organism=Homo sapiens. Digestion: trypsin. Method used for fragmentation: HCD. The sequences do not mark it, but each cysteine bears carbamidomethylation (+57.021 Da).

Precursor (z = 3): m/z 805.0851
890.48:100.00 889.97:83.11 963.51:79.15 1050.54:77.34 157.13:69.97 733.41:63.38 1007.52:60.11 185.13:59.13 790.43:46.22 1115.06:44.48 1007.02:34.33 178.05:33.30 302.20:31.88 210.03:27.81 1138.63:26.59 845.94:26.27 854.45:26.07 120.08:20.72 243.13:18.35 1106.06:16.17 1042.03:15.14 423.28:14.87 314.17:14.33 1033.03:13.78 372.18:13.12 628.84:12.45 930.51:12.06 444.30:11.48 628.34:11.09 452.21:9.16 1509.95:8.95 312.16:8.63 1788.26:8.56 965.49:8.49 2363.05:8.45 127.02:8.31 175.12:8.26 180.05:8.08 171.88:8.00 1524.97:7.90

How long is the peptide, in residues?
21 residues long.

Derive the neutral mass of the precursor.
2412.233 Da, calculated as (m/z − 1.00728) × 3.

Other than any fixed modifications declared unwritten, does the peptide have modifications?
No reportable modification.

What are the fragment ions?
- 175.12: y1
- 444.30: y3
- 930.51: y7
- 628.34: y10 2+
- 733.41: y12 2+
- 790.43: y13 2+
- 854.45: y14 2+
- 889.97: y15 2+
- 963.51: y16 2+
- 1007.02: y17 2+
- 1050.54: y18 2+
- 1115.06: y19 2+
- 185.13: b2
- 314.17: b3
- 845.94: y14-NH3 2+
- 1042.03: y18-NH3 2+
- 1106.06: y19-H2O 2+
- 157.13: a2
- 243.13: internal LE
- 372.18: internal EEL
- 120.08: Imm-F
- 628.84: y10 2+ isotope
- 890.48: y15 2+ isotope
- 1007.52: y17 2+ isotope

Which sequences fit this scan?
- ALESSFAQNPLPLDEELDRLR (almost certain)

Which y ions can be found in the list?
y1, y3, y7, y10, y12, y13, y14, y15, y16, y17, y18 and y19.

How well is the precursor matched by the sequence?
Calculation gives m/z 805.0834, hence an error of +2.1 ppm.

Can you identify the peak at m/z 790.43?
m/z 790.43: y13 2+, the last 13 residues (NPLPLDEELDRLR), charge 2+.